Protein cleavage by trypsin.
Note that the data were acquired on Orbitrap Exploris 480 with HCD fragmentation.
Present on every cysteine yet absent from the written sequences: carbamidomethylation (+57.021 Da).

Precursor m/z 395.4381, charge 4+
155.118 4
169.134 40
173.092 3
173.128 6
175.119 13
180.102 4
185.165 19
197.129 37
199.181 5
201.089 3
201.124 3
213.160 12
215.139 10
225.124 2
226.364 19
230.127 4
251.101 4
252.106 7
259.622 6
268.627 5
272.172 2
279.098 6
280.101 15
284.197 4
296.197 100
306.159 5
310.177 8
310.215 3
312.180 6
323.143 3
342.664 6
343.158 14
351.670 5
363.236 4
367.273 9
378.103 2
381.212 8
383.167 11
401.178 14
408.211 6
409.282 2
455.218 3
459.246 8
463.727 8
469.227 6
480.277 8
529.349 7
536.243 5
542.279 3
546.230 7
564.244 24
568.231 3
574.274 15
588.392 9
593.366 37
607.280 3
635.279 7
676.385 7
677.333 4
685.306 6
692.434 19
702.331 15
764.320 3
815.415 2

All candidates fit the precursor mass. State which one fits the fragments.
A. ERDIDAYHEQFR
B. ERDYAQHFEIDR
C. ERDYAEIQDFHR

C, ERDYAEIQDFHR.

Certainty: 99%
Explained peaks: y_1 +R at 175.119, y_2 +H at 312.180, y_3 +F at 459.246, y_3++ at 230.127, y_4 +D at 574.274, y_5 +Q at 702.331, y_5++ at 351.670, y_6 +I at 815.415, y_6++ at 408.211, b_3 +ERD at 401.178, b_4 +Y at 564.244, b_5 +A at 635.279, b_6 +E at 764.320, y_5-NH3 at 685.306, y_5-H2O++ at 342.664, y_5-NH3++ at 343.158, y_7-H2O++ at 463.727, b_3-H2O at 383.167, b_4-H2O at 546.230, a_4 at 536.243, a_5 at 607.280